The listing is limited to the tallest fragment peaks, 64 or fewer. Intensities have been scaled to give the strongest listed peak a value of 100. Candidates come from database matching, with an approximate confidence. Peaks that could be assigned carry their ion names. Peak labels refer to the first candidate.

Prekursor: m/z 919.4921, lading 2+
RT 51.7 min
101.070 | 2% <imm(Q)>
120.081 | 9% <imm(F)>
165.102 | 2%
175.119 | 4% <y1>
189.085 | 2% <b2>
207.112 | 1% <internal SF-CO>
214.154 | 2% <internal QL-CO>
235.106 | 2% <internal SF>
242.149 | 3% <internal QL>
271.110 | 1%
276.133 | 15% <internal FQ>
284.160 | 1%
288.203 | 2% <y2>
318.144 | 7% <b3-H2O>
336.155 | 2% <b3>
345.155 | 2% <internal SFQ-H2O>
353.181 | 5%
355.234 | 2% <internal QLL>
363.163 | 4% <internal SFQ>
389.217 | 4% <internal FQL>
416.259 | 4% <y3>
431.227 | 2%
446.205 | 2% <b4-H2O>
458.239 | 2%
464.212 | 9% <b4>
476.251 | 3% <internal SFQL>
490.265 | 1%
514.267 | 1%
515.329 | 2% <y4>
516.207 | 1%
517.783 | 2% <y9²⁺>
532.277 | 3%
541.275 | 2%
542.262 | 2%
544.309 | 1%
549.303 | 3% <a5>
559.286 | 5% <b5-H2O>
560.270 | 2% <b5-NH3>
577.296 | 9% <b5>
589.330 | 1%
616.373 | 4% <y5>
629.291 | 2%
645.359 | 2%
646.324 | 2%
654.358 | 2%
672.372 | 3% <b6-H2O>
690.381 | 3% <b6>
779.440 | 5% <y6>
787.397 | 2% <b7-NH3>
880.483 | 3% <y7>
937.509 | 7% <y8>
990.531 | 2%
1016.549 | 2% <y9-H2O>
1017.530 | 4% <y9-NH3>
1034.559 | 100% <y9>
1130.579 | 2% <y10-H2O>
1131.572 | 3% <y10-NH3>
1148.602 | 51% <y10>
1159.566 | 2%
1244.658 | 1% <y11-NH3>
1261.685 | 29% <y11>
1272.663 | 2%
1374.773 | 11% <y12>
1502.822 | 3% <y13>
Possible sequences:
1) TSFQLLNPGTYTVQIR	secure, 99%
Modified residues: none | Chemical formula: C83H132N22O25 | Bond coverage: 14 of 15 | Precursor neutral mass: 1836.970 Da | Order not fixed by the main ion series: T1-S2

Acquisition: Experimental condition: run type: standard. The data were collected using HCD fragmentation. No biological sample was used; the peptides were synthesised.